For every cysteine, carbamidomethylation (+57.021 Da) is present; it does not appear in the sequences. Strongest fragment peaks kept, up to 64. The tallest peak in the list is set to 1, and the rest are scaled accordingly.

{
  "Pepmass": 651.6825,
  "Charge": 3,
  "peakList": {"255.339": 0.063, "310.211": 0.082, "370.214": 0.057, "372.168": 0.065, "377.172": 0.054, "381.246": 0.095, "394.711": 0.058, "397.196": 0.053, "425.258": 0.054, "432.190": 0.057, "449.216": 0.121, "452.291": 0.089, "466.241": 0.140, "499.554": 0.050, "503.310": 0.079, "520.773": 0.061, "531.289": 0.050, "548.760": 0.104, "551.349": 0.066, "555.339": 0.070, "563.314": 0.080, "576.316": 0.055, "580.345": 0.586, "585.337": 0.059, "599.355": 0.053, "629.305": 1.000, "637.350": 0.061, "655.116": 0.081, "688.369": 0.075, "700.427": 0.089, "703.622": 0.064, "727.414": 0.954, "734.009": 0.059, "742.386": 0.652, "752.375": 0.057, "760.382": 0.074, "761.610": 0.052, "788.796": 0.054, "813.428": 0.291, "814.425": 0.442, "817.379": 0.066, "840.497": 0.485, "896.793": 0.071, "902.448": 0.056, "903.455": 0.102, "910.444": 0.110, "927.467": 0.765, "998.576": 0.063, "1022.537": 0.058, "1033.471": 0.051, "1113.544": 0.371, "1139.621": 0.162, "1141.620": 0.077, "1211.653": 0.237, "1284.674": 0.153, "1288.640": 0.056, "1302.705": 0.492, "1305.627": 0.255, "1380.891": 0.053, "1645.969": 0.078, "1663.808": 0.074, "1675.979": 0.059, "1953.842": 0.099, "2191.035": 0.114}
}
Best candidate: PLVAAQFLWNALYQYR - confident, 99%
Chemical formula: C95H137N23O22; Mass error: -2.7 ppm; From protein: Protein-lysine N-trimethyltransferase SMYD5 (Smyd5, Q3TYX3); Residues: 53-68
Assignments:
b3: 310.211
int(WNA): 372.168
b4: 381.246
y3-NH3: 449.216
b5: 452.291
y3: 466.241
y8-NH3++: 548.760
b6-NH3: 563.314
b6: 580.345
y4: 629.305
b7: 727.414
y5: 742.386
y6: 813.428
b8: 840.497
y7-NH3: 910.444
y7: 927.467
y8: 1113.544
b11: 1211.653

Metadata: The specimen is from Mus musculus. Recorded for this sample: treatment: proximity-dependent biotinylation of Lima1 interactors; extract: anti-biotin antibody enrichment of biotinylated peptides. The peptides result from digestion with trypsin. Spectra from timsTOF Pro. Peaks come from MaxQuant's processed lists, in which most multiply charged fragments are given as 1+.